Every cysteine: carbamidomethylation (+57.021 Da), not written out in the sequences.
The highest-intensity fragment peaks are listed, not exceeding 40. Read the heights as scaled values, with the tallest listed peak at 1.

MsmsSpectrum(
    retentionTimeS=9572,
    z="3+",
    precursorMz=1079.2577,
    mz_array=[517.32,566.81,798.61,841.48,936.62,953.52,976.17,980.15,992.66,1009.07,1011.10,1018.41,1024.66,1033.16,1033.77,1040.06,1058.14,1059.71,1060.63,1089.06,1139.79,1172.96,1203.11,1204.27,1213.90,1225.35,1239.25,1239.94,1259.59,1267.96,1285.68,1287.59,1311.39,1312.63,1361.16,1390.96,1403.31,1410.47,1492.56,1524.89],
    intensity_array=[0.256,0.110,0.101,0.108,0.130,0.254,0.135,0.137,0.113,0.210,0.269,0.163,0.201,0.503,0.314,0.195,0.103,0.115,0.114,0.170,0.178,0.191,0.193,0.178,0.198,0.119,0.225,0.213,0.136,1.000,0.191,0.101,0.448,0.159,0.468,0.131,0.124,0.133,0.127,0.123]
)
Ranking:
1) [Carbamyl]-AMTAVVSGAEVILPLEGLINIDEEIARLQK | less likely
Precursor neutral mass: 3234.751 Da
Marked peaks: 976.17 y17^2; 1089.06 y19^2; 1203.11 y21^2; 517.32 b5; 1059.71 b11; 1285.68 b13; 841.48 b17^2

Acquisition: The sample originates from Bacillus subtilis subsp. subtilis str. 168. Protein digestion was performed with trypsin. The spectra were recorded with CID fragmentation. Fragment masses are of low resolution, good to about 0.5 m/z.